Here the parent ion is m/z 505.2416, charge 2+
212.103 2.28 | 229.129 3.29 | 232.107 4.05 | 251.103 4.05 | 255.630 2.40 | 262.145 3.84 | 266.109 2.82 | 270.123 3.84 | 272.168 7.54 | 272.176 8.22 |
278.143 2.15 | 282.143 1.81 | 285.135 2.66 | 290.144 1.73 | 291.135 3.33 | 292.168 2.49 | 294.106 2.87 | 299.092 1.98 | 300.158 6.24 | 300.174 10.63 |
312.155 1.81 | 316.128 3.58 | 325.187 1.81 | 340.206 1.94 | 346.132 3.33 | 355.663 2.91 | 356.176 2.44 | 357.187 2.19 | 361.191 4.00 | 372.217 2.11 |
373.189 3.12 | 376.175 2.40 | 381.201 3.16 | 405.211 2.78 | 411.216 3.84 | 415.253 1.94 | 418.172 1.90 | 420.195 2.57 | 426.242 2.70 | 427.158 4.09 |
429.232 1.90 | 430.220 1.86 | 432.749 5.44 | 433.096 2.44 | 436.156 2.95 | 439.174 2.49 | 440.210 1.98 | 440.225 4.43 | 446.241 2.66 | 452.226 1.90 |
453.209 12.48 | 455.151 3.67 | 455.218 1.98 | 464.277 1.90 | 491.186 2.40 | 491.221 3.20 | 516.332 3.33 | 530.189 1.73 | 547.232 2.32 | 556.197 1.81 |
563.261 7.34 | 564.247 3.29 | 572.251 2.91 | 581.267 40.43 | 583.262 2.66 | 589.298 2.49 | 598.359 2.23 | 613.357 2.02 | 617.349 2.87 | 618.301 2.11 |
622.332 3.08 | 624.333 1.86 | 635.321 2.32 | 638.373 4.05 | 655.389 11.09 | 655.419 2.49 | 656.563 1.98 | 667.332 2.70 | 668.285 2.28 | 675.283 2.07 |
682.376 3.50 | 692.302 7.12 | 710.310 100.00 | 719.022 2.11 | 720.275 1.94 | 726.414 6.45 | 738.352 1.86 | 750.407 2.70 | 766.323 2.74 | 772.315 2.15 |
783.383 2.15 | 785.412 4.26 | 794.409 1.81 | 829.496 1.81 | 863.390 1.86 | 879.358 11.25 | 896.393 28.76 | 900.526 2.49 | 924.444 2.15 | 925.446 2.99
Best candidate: LWEQYDR - very high, 98%
PTMs: none | Monoisotopic mass: 1008.4665 Da | Explained intensity: 49% | Bond coverage: 5 of 6 | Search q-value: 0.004 | Protein match: Phosphoribosylformylglycinamidine synthase subunit PurL (purL, Q9A5F0) | Residues: 422-428 | Precursor neutral mass: 1008.469 Da | Order not fixed by the main ion series: D6-R7
Assignments: y2 = 290.14, y3 = 453.21, y4 = 581.27, y4++ = 291.14, y5 = 710.31, y5++ = 355.66, y6 = 896.39, b2 = 300.17, y4-H2O = 563.26, y4-NH3 = 564.25, y5-H2O = 692.30, y6-NH3 = 879.36, a2 = 272.18, internal WE = 316.13

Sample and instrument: Sampled organism(s): Caulobacter vibrioides NA1000. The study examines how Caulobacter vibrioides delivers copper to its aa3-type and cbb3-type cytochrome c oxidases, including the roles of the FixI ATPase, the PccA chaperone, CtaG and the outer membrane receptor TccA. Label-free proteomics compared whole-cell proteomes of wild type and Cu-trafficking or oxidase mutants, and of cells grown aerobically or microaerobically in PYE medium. Experimental condition: strain: NA1000; material: whole cells. The digest was prepared with trypsin. Spectrometer: timsTOF Pro.